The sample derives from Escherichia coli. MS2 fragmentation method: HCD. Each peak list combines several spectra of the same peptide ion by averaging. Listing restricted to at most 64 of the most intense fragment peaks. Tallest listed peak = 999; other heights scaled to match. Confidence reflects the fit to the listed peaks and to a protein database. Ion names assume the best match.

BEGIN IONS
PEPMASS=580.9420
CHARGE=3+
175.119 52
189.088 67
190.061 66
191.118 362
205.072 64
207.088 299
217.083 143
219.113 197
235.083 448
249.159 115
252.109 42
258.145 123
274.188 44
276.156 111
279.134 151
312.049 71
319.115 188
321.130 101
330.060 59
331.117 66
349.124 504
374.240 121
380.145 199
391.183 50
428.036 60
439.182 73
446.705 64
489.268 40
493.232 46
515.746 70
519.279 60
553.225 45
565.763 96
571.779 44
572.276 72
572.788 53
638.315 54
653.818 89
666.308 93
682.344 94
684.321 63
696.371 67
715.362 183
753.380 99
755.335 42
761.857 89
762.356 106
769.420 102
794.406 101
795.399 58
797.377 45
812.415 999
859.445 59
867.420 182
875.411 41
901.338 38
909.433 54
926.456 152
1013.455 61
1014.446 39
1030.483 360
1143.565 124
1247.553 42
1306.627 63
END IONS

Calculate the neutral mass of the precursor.
The neutral mass is 1739.804 Da, from (m/z − 1.00728) × 3.

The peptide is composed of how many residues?
14 residues in total.

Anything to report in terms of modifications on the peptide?
Modifications to report: none.

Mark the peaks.
276.156 -> y(2) +EK, 391.183 -> y(3) +D, 519.279 -> y(4) +K, 682.344 -> y(5) +Y, 753.380 -> y(6) +A, 867.420 -> y(7) +N, 1030.483 -> y(8) +Y, 515.746 -> y(8)^2, 1143.565 -> y(9) +I, 1306.627 -> y(10) +Y, 653.818 -> y(10)^2, 761.857 -> y(12)^2 +SE, 797.377 -> y(13)^2 +A, 219.113 -> b(2) +FA, 258.145 -> y(2)-18, 1013.455 -> y(8)-17, 191.118 -> a(2), 380.145 -> internal SEY, 493.232 -> internal SEYI, 762.356 -> y(12)^2 isotope, 1014.446 -> y(8)-17 isotope

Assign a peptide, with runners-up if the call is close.
FASEYIYNAYKDEK [confident]

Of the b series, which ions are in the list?
b2.

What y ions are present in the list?
y2, y3, y4, y5, y6, y7, y8, y9, y10, y12 and y13.

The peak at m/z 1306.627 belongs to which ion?
That peak, m/z 1306.627, is y(10): the last 10 residues (YIYNAYKDEK), charge 1+.

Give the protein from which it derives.
Bifunctional aldehyde-alcohol dehydrogenase AdhE (adhE, P0A9Q7), residues 71 to 84.